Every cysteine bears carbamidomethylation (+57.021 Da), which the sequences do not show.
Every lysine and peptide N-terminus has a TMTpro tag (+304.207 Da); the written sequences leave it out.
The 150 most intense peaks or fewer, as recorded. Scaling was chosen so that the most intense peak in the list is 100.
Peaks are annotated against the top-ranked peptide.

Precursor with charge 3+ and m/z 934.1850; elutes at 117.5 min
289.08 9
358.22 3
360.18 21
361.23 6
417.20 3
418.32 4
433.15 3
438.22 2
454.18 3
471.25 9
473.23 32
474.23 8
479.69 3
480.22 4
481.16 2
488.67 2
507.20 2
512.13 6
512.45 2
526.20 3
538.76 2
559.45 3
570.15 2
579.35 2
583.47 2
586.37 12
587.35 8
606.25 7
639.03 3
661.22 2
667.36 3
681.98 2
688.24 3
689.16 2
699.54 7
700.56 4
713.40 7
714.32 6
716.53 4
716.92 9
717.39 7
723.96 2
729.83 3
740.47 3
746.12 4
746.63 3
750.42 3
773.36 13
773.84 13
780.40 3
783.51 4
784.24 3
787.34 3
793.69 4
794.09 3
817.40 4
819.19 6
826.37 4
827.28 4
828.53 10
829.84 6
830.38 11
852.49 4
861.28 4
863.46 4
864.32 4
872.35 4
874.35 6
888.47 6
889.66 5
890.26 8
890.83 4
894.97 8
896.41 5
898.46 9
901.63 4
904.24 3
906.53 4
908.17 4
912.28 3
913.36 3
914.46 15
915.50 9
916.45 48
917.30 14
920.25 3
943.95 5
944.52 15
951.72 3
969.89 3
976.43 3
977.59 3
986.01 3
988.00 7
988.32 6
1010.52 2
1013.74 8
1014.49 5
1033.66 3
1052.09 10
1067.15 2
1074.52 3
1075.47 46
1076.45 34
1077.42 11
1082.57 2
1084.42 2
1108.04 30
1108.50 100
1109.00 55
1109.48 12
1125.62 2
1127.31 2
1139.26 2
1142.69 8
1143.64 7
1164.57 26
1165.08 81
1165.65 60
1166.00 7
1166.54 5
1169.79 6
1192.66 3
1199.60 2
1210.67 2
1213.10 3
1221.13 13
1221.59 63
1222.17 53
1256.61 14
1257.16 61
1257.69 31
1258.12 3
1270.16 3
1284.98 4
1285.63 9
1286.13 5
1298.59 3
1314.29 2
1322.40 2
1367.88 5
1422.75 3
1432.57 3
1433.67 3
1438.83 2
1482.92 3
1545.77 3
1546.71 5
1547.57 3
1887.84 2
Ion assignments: 1108.50 b18(2+); 1165.08 b19(2+); 1221.59 b20(2+); 1257.16 b21(2+); 1075.47 b8; 1076.45 b8 isotope; 473.23 y5; 360.18 y4; 914.46 y9; 773.36 b12(2+); 586.37 y6; 830.38 b13(2+); 289.08 y3; 1285.63 b22(2+); 716.92 b11(2+); 915.50 y9 isotope; 1142.69 y11; 1013.74 y10; 474.23 y5 isotope; 606.25 b3; 1143.64 y11 isotope; 361.23 y4 isotope; 863.46 y16(2+); 976.43 b7; 1545.77 b12; 1125.62 y11-NH3
Top hit: GDEPDSAVPFLLLEVSQLLLAGGR [90%]
Theoretical neutral mass: 2799.5343 Da
Error: -0.4 ppm
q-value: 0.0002
Neutral mass: 2799.533 Da
Order not fixed by the main ion series: G1-E3, P4-A7, P9-L11, S16-L18, G23-R24

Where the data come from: Derived from Streptomyces formicae. The sample: material: whole-cell biomass; medium: SFM agar; time: 5 days growth. Digestion: trypsin. The peptide ions were fragmented by CID; the mass spectrometer was Orbitrap Eclipse. Fragments were measured at unit resolution, so match them within 0.5 m/z.